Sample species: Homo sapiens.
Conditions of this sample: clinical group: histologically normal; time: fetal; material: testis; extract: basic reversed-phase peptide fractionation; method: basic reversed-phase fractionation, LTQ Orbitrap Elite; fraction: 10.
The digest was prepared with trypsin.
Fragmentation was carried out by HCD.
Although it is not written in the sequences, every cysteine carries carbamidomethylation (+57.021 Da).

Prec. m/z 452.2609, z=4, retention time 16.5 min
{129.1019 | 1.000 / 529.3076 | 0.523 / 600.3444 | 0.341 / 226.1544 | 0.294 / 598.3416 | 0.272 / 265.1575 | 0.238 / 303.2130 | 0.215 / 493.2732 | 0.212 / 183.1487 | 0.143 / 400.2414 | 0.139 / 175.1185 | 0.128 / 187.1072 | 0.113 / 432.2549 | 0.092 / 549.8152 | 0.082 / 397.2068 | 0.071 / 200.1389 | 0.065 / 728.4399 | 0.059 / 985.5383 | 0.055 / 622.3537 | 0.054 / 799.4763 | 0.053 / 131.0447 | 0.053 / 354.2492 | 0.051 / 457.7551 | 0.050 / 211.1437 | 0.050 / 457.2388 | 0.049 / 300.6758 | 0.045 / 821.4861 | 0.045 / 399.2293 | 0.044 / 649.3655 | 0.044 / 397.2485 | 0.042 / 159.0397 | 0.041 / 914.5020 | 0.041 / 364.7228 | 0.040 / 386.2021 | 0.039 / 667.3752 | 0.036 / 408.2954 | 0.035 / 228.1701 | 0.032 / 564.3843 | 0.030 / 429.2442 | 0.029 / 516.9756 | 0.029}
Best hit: [Carbamyl]-DVKPKPIADAKAPEKR
How sure: confident, 99%
Modified residues: carbamylation on the N-terminus
Calculated mass: 1805.0159 Da
Error: -0.8 ppm
Cleavages seen: 14 of 15
From protein: Microtubule-associated protein 4 (MAP4, P27816)
Residues: 770-785
Taxon: Homo sapiens
Measured neutral mass: 1805.014 Da
Residues whose order the peaks leave open: P4-K5
Peak annotations:
y1 175.1185
y2 303.2130
y3 432.2549
y4 529.3076
y4(2+) 265.1575
y5 600.3444
y5(2+) 300.6758
y6 728.4399
y6(2+) 364.7228
y7 799.4763
y7(2+) 400.2414
y8 914.5020
y8(2+) 457.7551
y9 985.5383
y9(2+) 493.2732
y10(2+) 549.8152
y11(2+) 598.3416
y11(3+) 399.2293
y14(3+) 516.9756
b1 159.0397
b3 386.2021
b7 821.4861
a1 131.0447
PI-CO internal 183.1487
AK internal 200.1389
PI internal 211.1437
KP internal 226.1544
VK internal 228.1701
KPK internal 354.2492
PIAD internal 397.2068
PKPIAD internal 622.3537